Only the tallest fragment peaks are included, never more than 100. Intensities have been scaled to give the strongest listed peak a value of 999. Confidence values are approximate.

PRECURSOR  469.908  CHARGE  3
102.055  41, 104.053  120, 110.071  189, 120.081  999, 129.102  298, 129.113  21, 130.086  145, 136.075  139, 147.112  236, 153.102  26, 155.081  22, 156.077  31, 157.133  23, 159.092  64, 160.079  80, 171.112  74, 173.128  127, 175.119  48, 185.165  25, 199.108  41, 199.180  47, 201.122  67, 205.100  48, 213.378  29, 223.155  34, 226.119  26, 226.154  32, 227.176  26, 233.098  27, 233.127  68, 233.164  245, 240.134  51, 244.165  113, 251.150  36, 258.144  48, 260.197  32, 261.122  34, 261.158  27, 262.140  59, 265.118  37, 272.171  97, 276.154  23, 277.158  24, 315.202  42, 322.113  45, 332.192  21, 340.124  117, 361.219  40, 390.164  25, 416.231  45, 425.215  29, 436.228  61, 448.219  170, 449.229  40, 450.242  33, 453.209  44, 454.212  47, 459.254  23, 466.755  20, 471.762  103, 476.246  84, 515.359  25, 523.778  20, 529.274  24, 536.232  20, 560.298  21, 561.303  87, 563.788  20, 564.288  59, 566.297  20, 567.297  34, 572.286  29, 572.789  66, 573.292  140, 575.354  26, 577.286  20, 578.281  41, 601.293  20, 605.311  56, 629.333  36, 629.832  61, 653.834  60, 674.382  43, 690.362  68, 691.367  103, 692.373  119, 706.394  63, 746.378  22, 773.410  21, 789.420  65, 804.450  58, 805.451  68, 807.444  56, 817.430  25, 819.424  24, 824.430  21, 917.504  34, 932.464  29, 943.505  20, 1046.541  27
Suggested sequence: TPYEKDLIWDK
ID confidence: 0.99
Molecular formula: C66H98N14O20; Share of listed intensity explained: 27%; From protein: LysM domain-containing protein (SAMN05192540_0070, A0A1H4J1T8); Measured neutral mass: 1406.702 Da
What each peak is: 102.06 = Imm-E | 129.10 = y1-H2O | 130.09 = y1-NH3 | 136.08 = Imm-Y | 147.11 = y1 | 159.09 = Imm-W | 171.11 = a2 | 199.11 = b2 | 262.14 = y2 | 390.16 = int(PYE) | 436.23 = y10+++ | 448.22 = y3 | 459.25 = y7++ | 523.78 = y8++ | 536.23 = int(YEKD) | 561.30 = y4 | 601.29 = b5-H2O | 605.31 = y9++ | 653.83 = y10++ | 674.38 = y5 | 789.42 = y6 | 917.50 = y7 | 1046.54 = y8
Further peaks fit a co-eluting peptide: MTMFIAPK, charge 2, m/z 469.75; its peaks: 244.17 = y2 | 315.20 = y3 | 575.35 = y5 | 706.39 = y6 | 807.44 = y7

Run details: Source species: Maribacter sp. MAR_2009_72. Sample details: strain: MAR_2009_72 (DSM 29384); material: cells; medium: HaHa_100V with 0.3 g/L casamino acids; treatment: galactose; dose: 2 g/L; time: harvest at OD600 0.25. The proteins were cleaved with trypsin. Measured on Q Exactive HF (HCD).